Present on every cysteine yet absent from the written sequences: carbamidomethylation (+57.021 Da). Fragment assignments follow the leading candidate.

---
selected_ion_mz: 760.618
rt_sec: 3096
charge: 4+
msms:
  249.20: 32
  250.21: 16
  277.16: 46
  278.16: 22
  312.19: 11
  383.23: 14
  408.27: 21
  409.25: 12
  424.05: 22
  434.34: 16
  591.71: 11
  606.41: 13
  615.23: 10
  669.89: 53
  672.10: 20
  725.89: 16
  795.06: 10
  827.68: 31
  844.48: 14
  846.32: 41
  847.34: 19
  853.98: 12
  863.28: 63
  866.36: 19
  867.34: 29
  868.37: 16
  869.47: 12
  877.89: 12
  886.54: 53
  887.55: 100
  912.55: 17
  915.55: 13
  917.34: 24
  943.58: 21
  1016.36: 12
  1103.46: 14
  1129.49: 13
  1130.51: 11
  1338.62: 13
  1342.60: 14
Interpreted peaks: 863.28 -> b16^2; 846.32 -> y7; 827.68 -> b15^2; 867.34 -> b8; 917.34 -> y8; 672.10 -> b12^2; 847.34 -> y7 iso1; 912.55 -> b17^2; 868.37 -> b8 iso1; 434.34 -> b8^2; 1103.46 -> y10; 1342.60 -> b12; 853.98 -> b16-18^2; 1016.36 -> y9; 615.23 -> b11^2
Assignment: ESGGHHYVNM[Oxidation]TLPVDAVISVAPEETWGK
Confidence: good
Runners-up: -
Modified residues: oxidation on M10
Molecular formula: C134H203N35O44S
Monoisotopic mass: 3038.4444 Da
Matched intensity: 37%
Backbone bonds with an ion: 10 of 27
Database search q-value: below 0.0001
Protein: Ufm1-specific protease 2 (UFSP2, Q9NUQ7)
Taxon: Homo sapiens
Neutral mass: 3038.443 Da
Order taken from the database: E1-V8, N9-T11, P13-D15, P22-K28

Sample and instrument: The study covers Homo sapiens and Human coronavirus OC43. The study maps the subcellular location of human proteins by immuno-capture of organelles and subcellular structures from HEK293 cells carrying CRISPR-introduced endogenous tags, followed by mass spectrometry. It also profiles how protein localization changes after infection with coronavirus OC43. A centrifugation-based nuclear/organelle/cytosol fractionation complements the immunoprecipitations. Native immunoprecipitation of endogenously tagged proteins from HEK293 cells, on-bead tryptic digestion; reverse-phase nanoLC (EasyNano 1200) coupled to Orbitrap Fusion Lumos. The sample: strain: HEK293; material: cells. The proteins underwent trypsin digestion. Setup: Orbitrap Fusion Lumos, HCD. Fragment m/z values are accurate only to about 0.5.